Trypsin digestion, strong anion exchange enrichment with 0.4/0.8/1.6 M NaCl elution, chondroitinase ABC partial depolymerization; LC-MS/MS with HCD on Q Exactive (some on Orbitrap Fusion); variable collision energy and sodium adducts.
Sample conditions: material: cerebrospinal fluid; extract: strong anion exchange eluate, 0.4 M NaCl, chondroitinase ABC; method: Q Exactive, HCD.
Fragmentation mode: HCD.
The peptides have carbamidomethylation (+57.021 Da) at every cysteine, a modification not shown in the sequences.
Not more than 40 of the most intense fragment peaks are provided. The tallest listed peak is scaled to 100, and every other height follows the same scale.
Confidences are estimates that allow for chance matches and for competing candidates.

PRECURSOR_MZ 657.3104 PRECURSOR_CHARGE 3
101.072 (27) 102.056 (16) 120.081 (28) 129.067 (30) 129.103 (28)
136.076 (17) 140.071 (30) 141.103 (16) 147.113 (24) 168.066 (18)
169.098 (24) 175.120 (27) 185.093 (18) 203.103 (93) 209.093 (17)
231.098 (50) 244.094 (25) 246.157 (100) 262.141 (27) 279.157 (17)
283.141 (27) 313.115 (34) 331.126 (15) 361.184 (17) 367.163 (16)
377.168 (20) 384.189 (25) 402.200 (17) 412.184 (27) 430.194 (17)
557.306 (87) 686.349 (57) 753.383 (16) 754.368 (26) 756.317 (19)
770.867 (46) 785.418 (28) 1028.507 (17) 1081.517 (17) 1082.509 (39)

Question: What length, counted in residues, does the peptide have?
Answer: It has 19 residues.

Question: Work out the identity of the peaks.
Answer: 175.12 (y1+), 246.16 (y2+), 361.18 (y3+), 557.31 (y5+), 279.16 (y5++), 686.35 (y6+), 785.42 (y7+), 1028.51 (y9+), 770.87 (y14++), 129.07 (b2+), 244.09 (b3+), 331.13 (b4+), 430.19 (b5+), 313.12 (b4-H2O+), 412.18 (b5-H2O+), 101.07 (a2+), 402.20 (a5+), 141.10 (PA-CO internal), 169.10 (PA internal), 203.10 (TE-CO internal), 231.10 (TE internal), 283.14 (PAN internal), 384.19 (PANT internal), 102.06 (imm E)

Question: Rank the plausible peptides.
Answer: GADSVPANTENEVEPVDAR (99%)

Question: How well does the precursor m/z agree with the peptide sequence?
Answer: The theoretical value, m/z 657.3081, yields a relative error of +3.5 ppm.

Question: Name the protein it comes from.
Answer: Amyloid-beta precursor protein (APP, P05067), residues 625 to 643.

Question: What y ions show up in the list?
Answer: y1, y2, y3, y5, y6, y7, y9 and y14.

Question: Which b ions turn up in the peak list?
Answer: b2, b3, b4 and b5.